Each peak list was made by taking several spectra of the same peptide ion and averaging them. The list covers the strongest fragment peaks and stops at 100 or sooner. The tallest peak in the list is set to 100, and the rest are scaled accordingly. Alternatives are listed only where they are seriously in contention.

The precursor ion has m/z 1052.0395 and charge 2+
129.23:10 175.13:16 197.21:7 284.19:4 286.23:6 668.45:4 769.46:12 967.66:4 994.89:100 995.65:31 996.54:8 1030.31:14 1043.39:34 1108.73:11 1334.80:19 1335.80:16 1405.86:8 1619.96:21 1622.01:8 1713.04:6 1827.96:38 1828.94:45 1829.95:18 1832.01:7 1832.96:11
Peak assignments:
y1	175.13
y9	1108.73
y11	1334.80
y12	1405.86
y14	1619.96
y16	1832.01
y17++	994.89
b7	769.46
b15	1713.04
b16	1827.96
a9	967.66
prec-H2O++	1043.39
y11 iso1	1335.80
b16 iso1	1828.94
Likeliest peptide: DRPDLTAPESLQLYLDTR, high, 99%
Modifications: none | Molecular formula: C91H147N25O32 | Intensity explained: 73% | Source protein: Eukaryotic translation initiation factor 3 subunit A (TIF3A1, Q9XHR2)

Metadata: This one is from Zea mays. Fragmentation mode: HCD. MS2 resolution: low (0.5 m/z tolerance).